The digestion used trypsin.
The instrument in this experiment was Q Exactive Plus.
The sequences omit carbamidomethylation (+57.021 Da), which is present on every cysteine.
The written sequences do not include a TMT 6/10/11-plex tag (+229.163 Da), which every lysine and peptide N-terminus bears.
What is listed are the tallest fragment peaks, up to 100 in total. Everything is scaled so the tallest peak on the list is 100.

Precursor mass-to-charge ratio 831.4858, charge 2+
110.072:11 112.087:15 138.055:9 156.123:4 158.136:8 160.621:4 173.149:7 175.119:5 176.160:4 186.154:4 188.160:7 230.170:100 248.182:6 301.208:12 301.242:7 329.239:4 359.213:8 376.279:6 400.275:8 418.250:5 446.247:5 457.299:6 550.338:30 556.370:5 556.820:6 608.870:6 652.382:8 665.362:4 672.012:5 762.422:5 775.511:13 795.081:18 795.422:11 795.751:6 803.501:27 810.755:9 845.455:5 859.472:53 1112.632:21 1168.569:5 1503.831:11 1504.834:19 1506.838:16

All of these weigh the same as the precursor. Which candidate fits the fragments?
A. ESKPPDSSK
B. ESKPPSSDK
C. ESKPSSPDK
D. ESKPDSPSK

Option A, ESKPPDSSK. Ion matches (b and y): 12 for A, 9 for B, 8 for C and 8 for D.

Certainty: 0.99
Ions assigned: tag ion 230.170, b(1) 359.213, y(1) 376.279, a(2) 418.250, b(2) 446.247, y(3) 550.338, b(6)++ 556.820, y(7)++ 608.870, y(8)++ 652.382, y(4) 665.362, y(5) 762.422, a(3) 775.511, b(3) 803.501, y(6) 859.472, b(6) 1112.632